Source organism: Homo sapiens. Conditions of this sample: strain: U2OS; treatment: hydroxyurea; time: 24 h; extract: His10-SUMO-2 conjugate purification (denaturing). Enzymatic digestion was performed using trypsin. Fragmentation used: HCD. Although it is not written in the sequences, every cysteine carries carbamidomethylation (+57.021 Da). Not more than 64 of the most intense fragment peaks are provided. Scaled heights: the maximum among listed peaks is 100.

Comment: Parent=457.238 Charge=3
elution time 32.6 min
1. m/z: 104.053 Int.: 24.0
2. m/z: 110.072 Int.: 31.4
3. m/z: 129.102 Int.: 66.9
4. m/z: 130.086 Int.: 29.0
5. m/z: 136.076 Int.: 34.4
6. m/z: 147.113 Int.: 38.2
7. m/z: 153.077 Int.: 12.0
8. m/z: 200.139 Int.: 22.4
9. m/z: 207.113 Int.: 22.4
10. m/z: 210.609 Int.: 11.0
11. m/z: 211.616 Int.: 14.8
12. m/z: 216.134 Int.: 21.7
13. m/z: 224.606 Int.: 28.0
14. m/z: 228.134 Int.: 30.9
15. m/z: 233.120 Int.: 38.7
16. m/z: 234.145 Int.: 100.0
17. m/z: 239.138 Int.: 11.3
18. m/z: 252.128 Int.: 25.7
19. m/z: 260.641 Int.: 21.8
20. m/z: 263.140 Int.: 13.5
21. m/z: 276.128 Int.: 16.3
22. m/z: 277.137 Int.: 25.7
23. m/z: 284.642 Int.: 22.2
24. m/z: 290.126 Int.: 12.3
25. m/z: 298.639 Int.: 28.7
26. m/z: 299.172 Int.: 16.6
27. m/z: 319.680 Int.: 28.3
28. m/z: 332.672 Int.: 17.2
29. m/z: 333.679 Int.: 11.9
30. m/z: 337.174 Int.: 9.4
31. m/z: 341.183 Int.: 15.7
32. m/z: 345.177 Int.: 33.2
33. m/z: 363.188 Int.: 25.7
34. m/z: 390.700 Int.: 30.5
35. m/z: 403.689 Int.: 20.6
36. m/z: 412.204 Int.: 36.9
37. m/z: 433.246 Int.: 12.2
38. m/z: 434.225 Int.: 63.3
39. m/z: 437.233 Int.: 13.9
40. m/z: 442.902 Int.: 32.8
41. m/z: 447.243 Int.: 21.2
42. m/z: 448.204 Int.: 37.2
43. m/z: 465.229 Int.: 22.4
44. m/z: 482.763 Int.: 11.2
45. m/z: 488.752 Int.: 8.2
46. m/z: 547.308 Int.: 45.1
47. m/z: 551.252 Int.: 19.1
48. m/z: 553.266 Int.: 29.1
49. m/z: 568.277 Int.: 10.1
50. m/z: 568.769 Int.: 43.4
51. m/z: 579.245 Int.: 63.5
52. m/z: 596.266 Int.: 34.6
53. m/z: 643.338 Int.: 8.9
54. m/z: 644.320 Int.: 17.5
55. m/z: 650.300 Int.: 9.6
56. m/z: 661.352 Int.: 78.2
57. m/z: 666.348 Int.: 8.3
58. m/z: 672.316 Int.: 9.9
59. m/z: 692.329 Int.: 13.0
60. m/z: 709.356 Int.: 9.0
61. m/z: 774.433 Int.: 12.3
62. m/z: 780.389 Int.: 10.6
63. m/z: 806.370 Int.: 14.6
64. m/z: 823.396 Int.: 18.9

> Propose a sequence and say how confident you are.
#1 [Carbamyl]-HRQMINLAESK (confidence 0.99)

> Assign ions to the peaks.
y2	234.145
y6	661.352
y1-H2O	129.102
b4-NH3	579.245
y4	434.225
y5	547.308
b3^2	233.120
y1	147.113
b3-NH3	448.204
b6^2	412.204
b4	596.266
y3-H2O	345.177
immonium H	110.072
internal-IN	228.134
y1-NH3	130.086
b4^2	298.639
b3-NH3^2	224.606
y3	363.188
immonium M	104.053
b3	465.229
internal-IN-CO	200.139
y2-H2O	216.134
b6-NH3^2	403.689
b6	823.396
y6-NH3	644.320
internal-NLA	299.172
b6-NH3	806.370
a3	437.233
b5-NH3	692.329
b4-NH3^2	290.126
y7	774.433
a1	153.077
a4	568.277
b2	337.174
b5	709.356
y6-H2O	643.338